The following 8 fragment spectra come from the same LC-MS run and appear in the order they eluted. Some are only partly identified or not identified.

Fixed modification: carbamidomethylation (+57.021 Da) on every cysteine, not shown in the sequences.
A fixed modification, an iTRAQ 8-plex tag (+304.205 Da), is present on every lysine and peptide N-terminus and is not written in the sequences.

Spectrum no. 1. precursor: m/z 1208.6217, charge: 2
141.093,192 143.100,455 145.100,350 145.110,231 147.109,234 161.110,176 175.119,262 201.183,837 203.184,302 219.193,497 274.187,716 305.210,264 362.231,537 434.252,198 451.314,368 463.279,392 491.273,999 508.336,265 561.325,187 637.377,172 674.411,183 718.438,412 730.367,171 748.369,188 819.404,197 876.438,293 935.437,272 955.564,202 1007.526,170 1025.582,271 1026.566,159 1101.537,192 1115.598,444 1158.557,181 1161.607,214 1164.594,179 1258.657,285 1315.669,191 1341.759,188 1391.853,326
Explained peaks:
| m/z | ion |
|---|---|
| 451.314 | y1+ |
| 508.336 | y2+ |
| 637.377 | y3+ |
| 1007.526 | y7+ |
| 1161.607 | y9+ |
| 1258.657 | y10+ |
| 1315.669 | y11+ |
| 362.231 | b1+ |
| 491.273 | b2+ |
| 748.369 | b5+ |
| 819.404 | b6+ |
| 876.438 | b7+ |
| 1101.537 | b9+ |
| 1158.557 | b10+ |
| 730.367 | b5-H2O+ |
| 463.279 | a2+ |
| 305.210 | whole tag |
Best match: GEP(+15.99)GSAGPQGPPGPSGEEGK
Est. probability: 40%
Competing matches: none of these (prob. 60%)

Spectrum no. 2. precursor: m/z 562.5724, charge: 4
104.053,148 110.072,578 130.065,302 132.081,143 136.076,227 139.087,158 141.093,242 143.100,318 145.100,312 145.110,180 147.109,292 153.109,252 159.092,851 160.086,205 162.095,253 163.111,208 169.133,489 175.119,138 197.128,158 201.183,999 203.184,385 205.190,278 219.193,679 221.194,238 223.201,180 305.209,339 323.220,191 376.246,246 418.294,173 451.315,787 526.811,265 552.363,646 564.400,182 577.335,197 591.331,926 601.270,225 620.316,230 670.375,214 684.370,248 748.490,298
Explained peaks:
| m/z | ion |
|---|---|
| 451.315 | y1+ |
| 552.363 | y2+ |
| 748.490 | y4+ |
| 376.246 | b1+ |
| 620.316 | b3+ |
| 526.811 | b4++ |
| 591.331 | b5++ |
| 684.370 | b6++ |
| 104.053 | immonium M |
| 159.092 | immonium W |
| 305.209 | whole tag |
Best match: AEDKEWMPVTK via the M+1 peak
Est. probability: 99%
Intensity explained: 37%
Backbone bonds with an ion: 8 of 10

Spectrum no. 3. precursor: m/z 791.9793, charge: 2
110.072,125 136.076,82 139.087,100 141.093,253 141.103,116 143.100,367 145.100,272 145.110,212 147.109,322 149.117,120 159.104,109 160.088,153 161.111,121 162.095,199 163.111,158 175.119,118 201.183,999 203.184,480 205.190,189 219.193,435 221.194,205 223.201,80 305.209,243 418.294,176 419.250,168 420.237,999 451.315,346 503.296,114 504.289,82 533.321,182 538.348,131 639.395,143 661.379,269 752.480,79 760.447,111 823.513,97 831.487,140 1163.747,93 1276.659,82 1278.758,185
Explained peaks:
| m/z | ion |
|---|---|
| 451.315 | y1+ |
| 538.348 | y2+ |
| 639.395 | y3+ |
| 752.480 | y4+ |
| 823.513 | y5+ |
| 420.237 | b1+ |
| 533.321 | b2+ |
| 661.379 | b3+ |
| 760.447 | b4+ |
| 831.487 | b5+ |
| 305.209 | whole tag |
Best match: N(+0.98)LQVALTSK
Est. probability: 99%
Intensity explained: 31%
Backbone bonds with an ion: 8 of 8

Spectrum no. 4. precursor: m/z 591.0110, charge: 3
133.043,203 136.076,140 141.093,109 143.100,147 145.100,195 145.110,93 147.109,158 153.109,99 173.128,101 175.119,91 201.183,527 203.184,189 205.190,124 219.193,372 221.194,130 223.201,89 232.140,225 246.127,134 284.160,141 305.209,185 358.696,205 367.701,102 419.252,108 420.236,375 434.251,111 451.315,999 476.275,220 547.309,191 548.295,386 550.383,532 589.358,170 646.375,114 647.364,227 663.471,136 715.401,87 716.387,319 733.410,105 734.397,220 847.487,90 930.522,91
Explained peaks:
| m/z | ion |
|---|---|
| 451.315 | y1+ |
| 550.383 | y2+ |
| 663.471 | y3+ |
| 420.236 | b1+ |
| 548.295 | b2+ |
| 647.364 | b3+ |
| 734.397 | b4+ |
| 847.487 | b5+ |
| 716.387 | b4-H2O+ |
| 930.522 | b6-H2O+ |
| 133.043 | immonium C(cam) |
| 305.209 | whole tag |
Best match: N(+0.98)QVSLTCLVK
Est. probability: 75%
Competing matches: NQ(+0.98)VSLTCLVK (prob. 25%)
The site of the modification is ambiguous.

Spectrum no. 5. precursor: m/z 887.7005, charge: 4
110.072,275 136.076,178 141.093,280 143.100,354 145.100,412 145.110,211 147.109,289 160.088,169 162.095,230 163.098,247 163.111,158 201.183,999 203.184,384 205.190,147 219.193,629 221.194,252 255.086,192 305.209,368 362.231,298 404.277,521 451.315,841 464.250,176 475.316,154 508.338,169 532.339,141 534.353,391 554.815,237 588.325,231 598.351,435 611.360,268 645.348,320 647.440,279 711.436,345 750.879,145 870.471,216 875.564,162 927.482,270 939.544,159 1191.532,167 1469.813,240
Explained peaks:
| m/z | ion |
|---|---|
| 451.315 | y1+ |
| 598.351 | y2+ |
| 711.436 | y3+ |
| 939.544 | y5+ |
| 362.231 | b1+ |
| 588.325 | b3+ |
| 645.348 | b4+ |
| 927.482 | b7+ |
| 750.879 | b13++ |
| 1191.532 | b21++ |
| 534.353 | y2-CH4SO+ |
| 647.440 | y3-CH4SO+ |
| 110.072 | immonium H |
| 305.209 | whole tag |
Best match: GPEGPQGPPGHQGPPGPDECEILDIIM(+15.99)K via the M+1 peak
Est. probability: 90%
Intensity explained: 38%
Backbone bonds with an ion: 10 of 27

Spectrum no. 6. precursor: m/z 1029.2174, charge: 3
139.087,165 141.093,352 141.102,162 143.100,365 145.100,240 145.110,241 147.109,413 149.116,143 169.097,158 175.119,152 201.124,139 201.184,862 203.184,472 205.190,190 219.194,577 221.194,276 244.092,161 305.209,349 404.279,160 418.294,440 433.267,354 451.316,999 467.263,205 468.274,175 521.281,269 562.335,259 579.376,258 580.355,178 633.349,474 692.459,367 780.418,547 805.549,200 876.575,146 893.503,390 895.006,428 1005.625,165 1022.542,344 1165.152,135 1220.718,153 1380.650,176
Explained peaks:
| m/z | ion |
|---|---|
| 451.316 | y1+ |
| 579.376 | y2+ |
| 692.459 | y3+ |
| 805.549 | y4+ |
| 876.575 | y5+ |
| 1005.625 | y6+ |
| 1220.718 | y9+ |
| 433.267 | b1+ |
| 633.349 | b3+ |
| 780.418 | b4+ |
| 893.503 | b5+ |
| 1022.542 | b6+ |
| 1380.650 | b9+ |
| 305.209 | whole tag |
Best match: QEAFLENEDLGNSLGSAEALLQK via the M+1 peak
Est. probability: 95%
Intensity explained: 40%
Backbone bonds with an ion: 13 of 22

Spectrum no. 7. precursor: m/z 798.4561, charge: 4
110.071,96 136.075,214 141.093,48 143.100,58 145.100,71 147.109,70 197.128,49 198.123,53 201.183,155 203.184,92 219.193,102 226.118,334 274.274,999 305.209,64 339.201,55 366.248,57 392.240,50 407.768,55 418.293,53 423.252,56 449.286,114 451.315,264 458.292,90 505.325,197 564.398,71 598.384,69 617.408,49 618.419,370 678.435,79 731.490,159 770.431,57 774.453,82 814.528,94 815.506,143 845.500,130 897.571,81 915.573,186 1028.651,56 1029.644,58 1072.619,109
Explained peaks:
| m/z | ion |
|---|---|
| 451.315 | y1+ |
| 564.398 | y2+ |
| 678.435 | y3+ |
| 815.506 | y4+ |
| 1029.644 | y6+ |
| 392.240 | b1+ |
| 505.325 | b2+ |
| 618.419 | b3+ |
| 731.490 | b4+ |
| 814.528 | b5-H2O+ |
| 915.573 | b6-H2O+ |
| 1028.651 | b7-H2O+ |
| 339.201 | internal-IPQ |
| 110.071 | immonium H |
| 305.209 | whole tag |
Best match: SLLLTTIPQIGSTEWSETLHNLK via the M+1 peak
Est. probability: 90%
Intensity explained: 37%
Backbone bonds with an ion: 9 of 22

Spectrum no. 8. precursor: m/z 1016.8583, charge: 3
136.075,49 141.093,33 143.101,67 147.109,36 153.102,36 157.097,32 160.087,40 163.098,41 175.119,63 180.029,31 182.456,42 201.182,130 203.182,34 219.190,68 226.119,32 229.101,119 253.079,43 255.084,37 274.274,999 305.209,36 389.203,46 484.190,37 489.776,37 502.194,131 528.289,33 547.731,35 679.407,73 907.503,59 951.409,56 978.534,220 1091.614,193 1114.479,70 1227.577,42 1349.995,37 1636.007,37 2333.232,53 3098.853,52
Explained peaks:
| m/z | ion |
|---|---|
| 175.119 | y1+ |
| 951.409 | y8+ |
| 1114.479 | y9+ |
| 1227.577 | y10+ |
| 907.503 | b6+ |
| 978.534 | b7+ |
| 1091.614 | b8+ |
| 502.194 | internal-PMASD |
| 136.075 | immonium Y |
| 305.209 | whole tag |
Best match: GTETTLALPMASDLLLYDVTENSMR via the M+3 peak
Est. probability: 90%
Intensity explained: 29%
Backbone bonds with an ion: 7 of 24

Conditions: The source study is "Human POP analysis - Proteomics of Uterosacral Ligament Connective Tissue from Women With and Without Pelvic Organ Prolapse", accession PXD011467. The origin of the sample is Homo sapiens. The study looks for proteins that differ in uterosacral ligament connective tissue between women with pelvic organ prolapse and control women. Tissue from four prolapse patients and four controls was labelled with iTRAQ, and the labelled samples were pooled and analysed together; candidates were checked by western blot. Experimental condition: material: uterosacral ligament connective tissue. The proteins had been digested by trypsin. Which instrument? Q Exactive.